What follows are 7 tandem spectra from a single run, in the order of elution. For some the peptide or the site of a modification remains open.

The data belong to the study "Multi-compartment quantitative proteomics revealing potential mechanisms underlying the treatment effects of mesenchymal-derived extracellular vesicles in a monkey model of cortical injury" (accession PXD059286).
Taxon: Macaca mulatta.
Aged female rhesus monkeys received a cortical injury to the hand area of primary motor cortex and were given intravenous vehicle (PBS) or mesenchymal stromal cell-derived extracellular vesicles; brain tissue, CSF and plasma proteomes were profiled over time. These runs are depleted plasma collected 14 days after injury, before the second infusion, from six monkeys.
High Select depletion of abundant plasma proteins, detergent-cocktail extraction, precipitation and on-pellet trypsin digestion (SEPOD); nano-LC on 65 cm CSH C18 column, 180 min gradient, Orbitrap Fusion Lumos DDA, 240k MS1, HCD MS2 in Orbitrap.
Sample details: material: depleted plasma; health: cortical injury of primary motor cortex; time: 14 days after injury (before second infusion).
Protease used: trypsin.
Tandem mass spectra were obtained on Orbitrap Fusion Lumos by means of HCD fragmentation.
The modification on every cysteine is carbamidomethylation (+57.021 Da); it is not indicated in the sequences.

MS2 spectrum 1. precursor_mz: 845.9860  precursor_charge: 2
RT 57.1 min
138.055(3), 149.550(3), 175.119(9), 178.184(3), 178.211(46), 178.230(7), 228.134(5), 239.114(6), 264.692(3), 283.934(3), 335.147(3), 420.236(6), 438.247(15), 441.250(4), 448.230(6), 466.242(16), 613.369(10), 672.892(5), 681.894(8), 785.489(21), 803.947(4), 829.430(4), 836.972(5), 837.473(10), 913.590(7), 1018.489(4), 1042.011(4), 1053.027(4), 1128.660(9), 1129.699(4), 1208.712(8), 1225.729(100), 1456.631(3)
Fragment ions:
- 175.119: y1 +R
- 785.489: y7
- 913.590: y8 +K
- 1128.660: y10 +SQ
- 1225.729: y11 +P
- 613.369: y11^2+
- 681.894: y12^2+ +H
- 228.134: b2 +IN
- 466.242: b4 +TH
- 1208.712: y11-NH3
- 672.892: y12-H2O^2+
- 448.230: b4-H2O
- 438.247: a4
- 836.972: parent-H2O^2+
- 837.473: parent-NH3^2+
- 239.114: internal TH
Suggested sequence: INTHPSQKPLSITVR
Assignment confidence: 0.99
Elemental formula: C74H127N23O22; Residues the ladder does not order: I1-N2, S6-Q7, P9-V14

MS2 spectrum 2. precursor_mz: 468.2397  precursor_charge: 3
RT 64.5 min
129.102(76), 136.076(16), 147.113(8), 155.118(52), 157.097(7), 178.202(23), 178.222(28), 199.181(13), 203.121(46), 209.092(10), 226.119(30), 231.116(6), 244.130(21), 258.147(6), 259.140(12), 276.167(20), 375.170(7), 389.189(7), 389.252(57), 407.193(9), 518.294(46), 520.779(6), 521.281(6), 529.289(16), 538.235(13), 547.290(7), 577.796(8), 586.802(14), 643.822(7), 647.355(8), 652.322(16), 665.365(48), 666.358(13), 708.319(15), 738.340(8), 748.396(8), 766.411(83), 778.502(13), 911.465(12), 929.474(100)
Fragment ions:
- 276.167: y2 +SR(me)
- 389.252: y3 +L
- 518.294: y4 +E
- 665.365: y5 +F
- 766.411: y6 +T
- 929.474: y7 +Y
- 529.289: y8^2+ +K
- 586.802: y9^2+ +D
- 652.322: y10^2+ +M
- 231.116: b2 +VM
- 259.140: y2-NH3
- 647.355: y5-H2O
- 748.396: y6-H2O
- 911.465: y7-H2O
- 520.779: y8-NH3^2+
- 577.796: y9-H2O^2+
- 203.121: a2
- 244.130: internal DK
- 375.170: internal MDK
- 407.193: internal DKY
- 538.235: internal MDKY
- 136.076: imm(Y)
- 521.281: y8-NH3^2+ isotope
Suggested sequence: VMDKYTFELSR(me)
Assignment confidence: 0.90
Elemental formula: C63H99N15O19S; Protein's organism: Macaca mulatta; Residues the ladder does not order: S10-R11

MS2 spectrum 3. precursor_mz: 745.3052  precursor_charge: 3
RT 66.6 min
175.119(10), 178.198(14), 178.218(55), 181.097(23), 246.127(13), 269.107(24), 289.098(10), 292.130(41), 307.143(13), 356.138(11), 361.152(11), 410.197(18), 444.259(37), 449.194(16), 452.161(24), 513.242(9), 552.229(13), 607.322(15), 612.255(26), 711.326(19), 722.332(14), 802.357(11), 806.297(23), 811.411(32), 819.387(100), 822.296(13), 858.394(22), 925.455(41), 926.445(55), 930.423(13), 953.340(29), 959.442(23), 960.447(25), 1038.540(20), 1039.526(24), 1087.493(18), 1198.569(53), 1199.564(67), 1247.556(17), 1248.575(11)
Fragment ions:
- 307.143: y2 +CK
- 552.229: y4 +NM
- 722.332: y6 +GL
- 819.387: y7 +P
- 410.197: y7^2+
- 269.107: b2 +MH
- 356.138: b3 +S
- 806.297: b7
- 953.340: b8 +M(ox)
- 802.357: y7-NH3
- 930.423: y8-NH3
Suggested sequence: MHSMN(deam)GFM(ox)YGNQPGLNMCK
Assignment confidence: 0.60
Other candidates: MHSM(ox)N(deam)GFMYGNQPGLNMCK [0.20]
The site of the modification is ambiguous.

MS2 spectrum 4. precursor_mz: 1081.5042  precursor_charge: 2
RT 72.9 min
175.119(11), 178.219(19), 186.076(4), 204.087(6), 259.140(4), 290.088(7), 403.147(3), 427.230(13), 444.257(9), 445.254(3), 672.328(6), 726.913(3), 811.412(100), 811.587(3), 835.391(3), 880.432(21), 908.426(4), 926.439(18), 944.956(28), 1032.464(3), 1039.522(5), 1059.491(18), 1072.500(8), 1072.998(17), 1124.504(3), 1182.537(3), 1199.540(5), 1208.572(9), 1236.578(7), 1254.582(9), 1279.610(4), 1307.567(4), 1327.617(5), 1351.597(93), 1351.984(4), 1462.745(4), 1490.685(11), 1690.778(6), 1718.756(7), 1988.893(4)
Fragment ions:
- 175.119: y1 +R
- 444.257: y4 +PAT
- 811.412: y7 +GFY
- 926.439: y8 +N(deam)
- 1039.522: y9 +I
- 1199.540: y10 +C
- 1327.617: y11 +Q
- 1490.685: y12 +Y
- 880.432: y14^2+ +IR
- 944.956: y15^2+ +E
- 403.147: b4
- 672.328: b6 +IR
- 835.391: b7 +Y
- 1236.578: b10 +QCI
- 1351.597: b11 +N(deam)
- 1718.756: b14 +GFY
- 259.140: y2-NH3
- 427.230: y4-NH3
- 908.426: y8-H2O
- 1182.537: y10-NH3
- 1208.572: a10
- 1072.500: parent-H2O^2+
- 1072.998: parent-NH3^2+
Suggested sequence: TGDEIRYQCIN(deam)GFYPATR
Assignment confidence: 0.99
Elemental formula: C94H140N26O31S; Residues the ladder does not order: T1-D3, I5-R6, G12-Y14, P15-T17

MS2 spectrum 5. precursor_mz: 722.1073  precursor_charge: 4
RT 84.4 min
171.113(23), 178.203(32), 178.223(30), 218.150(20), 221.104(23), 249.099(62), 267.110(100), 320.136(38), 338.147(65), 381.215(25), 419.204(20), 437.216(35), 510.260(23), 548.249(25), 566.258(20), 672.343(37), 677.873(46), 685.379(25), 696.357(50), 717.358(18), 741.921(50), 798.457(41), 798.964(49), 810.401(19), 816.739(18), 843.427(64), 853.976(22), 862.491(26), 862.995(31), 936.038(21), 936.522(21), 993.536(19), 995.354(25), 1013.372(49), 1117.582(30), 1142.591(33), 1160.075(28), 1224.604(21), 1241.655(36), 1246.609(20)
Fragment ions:
- 218.150: y2 +AK
- 381.215: y3 +Y
- 510.260: y4 +E
- 696.357: y6 +SV
- 843.427: y7 +F
- 1142.591: y10 +NGK
- 1241.655: y11 +V
- 685.379: y12^2+ +K
- 741.921: y13^2+ +L
- 798.457: y14^2+ +L
- 862.491: y15^2+ +Q
- 936.038: y16^2+ +F
- 993.536: y17^2+ +D
- 267.110: b2 +EH
- 338.147: b3 +A
- 437.216: b4 +V
- 566.258: b5 +E
- 1013.372: b9
- 548.249: b14^3+
- 853.976: y15-NH3^2+
- 249.099: b2-H2O
- 320.136: b3-H2O
- 419.204: b4-H2O
- 995.354: b9-H2O
- 717.358: parent-NH3^4+
- 171.113: internal AV
- 798.964: y14^2+ isotope
- 862.995: y15^2+ isotope
Suggested sequence: EHAVEGDCDFQLLKVNGKFSVEYAK at M+2
Assignment confidence: 0.99
Elemental formula: C128H195N33O41S; Residues the ladder does not order: E1-H2, G6-C8, N16-K18, S20-V21, A24-K25

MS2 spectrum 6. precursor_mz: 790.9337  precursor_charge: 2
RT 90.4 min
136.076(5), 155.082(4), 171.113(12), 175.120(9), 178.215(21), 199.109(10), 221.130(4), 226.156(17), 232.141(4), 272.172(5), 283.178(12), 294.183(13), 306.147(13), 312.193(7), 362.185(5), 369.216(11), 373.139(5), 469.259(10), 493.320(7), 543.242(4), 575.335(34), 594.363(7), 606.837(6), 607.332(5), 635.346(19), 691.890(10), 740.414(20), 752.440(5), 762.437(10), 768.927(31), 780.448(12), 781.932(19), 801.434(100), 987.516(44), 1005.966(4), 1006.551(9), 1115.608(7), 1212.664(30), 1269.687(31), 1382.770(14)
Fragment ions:
- 175.120: y1 +R
- 232.141: y2 +G
- 575.335: y5 +PVF
- 801.434: y7 +PE
- 987.516: y8 +W
- 1115.608: y9 +K
- 1212.664: y10 +P
- 606.837: y10^2+
- 1269.687: y11 +G
- 635.346: y11^2+
- 1382.770: y12 +L
- 691.890: y12^2+
- 740.414: y13^2+ +P
- 199.109: b2 +TP
- 312.193: b3 +L
- 369.216: b4 +G
- 594.363: b6 +PK
- 780.448: b7 +W
- 1006.551: b9 +PE
- 362.185: y3-NH3
- 294.183: b3-H2O
- 762.437: b7-H2O
- 171.113: a2
- 781.932: parent-H2O^2+
- 155.082: internal GP
- 226.156: internal PK
- 283.178: internal GPK
- 469.259: internal GPKW
- 493.320: internal PLGPK
Suggested sequence: TPLGPKWPEPVFGR
Assignment confidence: 0.99
Elemental formula: C76H113N19O18; Residues the ladder does not order: P8-E9, P10-F12

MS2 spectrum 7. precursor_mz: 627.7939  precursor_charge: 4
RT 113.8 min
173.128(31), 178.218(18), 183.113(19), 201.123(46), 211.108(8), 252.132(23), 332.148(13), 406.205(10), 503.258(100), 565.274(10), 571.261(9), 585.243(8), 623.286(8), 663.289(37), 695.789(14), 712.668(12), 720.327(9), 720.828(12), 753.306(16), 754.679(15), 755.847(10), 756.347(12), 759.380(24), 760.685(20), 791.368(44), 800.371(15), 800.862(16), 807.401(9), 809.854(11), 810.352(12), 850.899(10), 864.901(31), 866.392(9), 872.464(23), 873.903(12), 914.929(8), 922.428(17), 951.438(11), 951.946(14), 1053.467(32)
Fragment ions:
- 406.205: y4
- 503.258: y5 +P
- 252.132: y5^2+
- 663.289: y6 +C
- 332.148: y6^2+
- 695.789: y13^2+
- 753.306: y14^2+ +D
- 809.854: y15^2+ +L
- 866.392: y16^2+ +I
- 951.438: y18^2+ +GI
- 712.668: y20^3+ +PH
- 760.685: y22^3+ +GS
- 800.371: b16^2+
- 873.903: b17^2+ +F
- 211.108: b2-H2O
- 759.380: b8-H2O
- 872.464: b9-H2O
- 720.327: b14-H2O^2+
- 755.847: b15-H2O^2+
- 791.368: b16-H2O^2+
- 864.901: b17-H2O^2+
- 201.123: a2
- 623.286: parent-H2O^4+
- 720.828: b14-H2O^2+ isotope
- 756.347: b15-H2O^2+ isotope
- 810.352: y15^2+ isotope
- 951.946: y18^2+ isotope
Suggested sequence: EVGSPHGIILDSVDAAFVCPGSSR with a calcium ion in place of two protons (+37.947 Da); the site is not settled
Assignment confidence: 0.90